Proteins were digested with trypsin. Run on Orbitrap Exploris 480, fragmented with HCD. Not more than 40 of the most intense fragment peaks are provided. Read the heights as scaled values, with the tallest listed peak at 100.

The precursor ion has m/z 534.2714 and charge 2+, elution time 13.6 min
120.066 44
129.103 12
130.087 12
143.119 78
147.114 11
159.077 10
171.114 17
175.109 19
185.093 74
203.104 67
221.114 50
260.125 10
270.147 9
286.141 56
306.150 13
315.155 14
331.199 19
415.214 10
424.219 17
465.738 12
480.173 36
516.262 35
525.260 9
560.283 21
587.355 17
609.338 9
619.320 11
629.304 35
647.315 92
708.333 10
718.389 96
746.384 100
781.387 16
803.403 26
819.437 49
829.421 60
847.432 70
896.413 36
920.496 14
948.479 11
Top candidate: RTNTSSVTTT - 99%
Chemical formula: C41H74N14O19; Theoretical neutral mass: 1066.5255 Da; Precursor mass error: +2.6 ppm; Cleavage: one end was not made by the enzyme
Peaks accounted for:
| m/z | ion |
|---|---|
| 120.066 | y1 +T |
| 221.114 | y2 +T |
| 560.283 | b5 |
| 647.315 | b6 +S |
| 746.384 | b7 +V |
| 847.432 | b8 +T |
| 424.219 | b8(2+) |
| 948.479 | b9 +T |
| 203.104 | y2-H2O |
| 629.304 | b6-H2O |
| 315.155 | b6-H2O(2+) |
| 829.421 | b8-H2O |
| 415.214 | b8-H2O(2+) |
| 465.738 | b9-H2O(2+) |
| 619.320 | a6 |
| 718.389 | a7 |
| 819.437 | a8 |